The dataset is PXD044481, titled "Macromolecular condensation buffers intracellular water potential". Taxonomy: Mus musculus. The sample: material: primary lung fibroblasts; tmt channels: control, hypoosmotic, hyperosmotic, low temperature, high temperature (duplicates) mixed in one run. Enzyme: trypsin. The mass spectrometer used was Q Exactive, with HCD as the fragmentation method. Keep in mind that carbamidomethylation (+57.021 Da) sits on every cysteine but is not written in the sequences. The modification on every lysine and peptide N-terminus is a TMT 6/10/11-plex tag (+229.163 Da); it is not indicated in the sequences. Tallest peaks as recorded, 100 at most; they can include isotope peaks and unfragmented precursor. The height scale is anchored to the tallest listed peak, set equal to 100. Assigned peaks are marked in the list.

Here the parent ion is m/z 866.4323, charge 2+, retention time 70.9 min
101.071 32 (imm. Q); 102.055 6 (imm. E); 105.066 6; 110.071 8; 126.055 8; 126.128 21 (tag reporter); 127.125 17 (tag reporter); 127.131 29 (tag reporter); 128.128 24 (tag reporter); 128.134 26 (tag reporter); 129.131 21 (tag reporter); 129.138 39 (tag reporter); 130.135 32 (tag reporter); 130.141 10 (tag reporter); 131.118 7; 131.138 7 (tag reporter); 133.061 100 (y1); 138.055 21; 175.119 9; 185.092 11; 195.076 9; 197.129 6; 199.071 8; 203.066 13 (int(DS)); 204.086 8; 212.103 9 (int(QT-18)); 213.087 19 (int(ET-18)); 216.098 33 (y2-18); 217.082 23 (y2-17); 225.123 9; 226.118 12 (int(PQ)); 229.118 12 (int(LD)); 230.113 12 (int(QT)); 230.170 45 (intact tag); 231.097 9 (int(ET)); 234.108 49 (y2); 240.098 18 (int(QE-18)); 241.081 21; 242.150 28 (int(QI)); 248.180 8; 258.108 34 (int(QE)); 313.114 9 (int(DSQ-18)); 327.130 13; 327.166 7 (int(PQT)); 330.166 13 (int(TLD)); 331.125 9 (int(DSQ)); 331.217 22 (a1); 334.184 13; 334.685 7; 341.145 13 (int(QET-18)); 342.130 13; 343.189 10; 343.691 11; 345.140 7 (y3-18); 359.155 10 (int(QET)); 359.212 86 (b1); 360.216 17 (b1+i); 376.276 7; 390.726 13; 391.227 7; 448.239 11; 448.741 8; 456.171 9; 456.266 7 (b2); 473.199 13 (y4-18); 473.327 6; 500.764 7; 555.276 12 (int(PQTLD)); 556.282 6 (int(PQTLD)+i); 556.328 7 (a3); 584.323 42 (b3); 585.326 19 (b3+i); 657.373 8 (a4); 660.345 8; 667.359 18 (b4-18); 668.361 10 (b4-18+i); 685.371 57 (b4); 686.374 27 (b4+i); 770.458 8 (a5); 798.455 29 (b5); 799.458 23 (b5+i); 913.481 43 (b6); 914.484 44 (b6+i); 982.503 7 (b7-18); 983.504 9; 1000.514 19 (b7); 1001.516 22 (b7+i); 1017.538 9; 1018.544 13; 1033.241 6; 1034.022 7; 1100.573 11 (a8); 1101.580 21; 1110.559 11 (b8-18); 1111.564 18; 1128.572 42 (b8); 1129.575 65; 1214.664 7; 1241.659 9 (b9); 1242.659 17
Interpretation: EPQTLDSQIQETN
Confidence: 0.99
Elemental formula: C69[13C]4H119N18[15N]O29 | Calculated monoisotopic mass: 1730.8526 Da | Precursor mass error: -1.5 ppm | Explained intensity: 75% | Neutral mass: 1730.850 Da | Stretches of unproven order: Q10-E11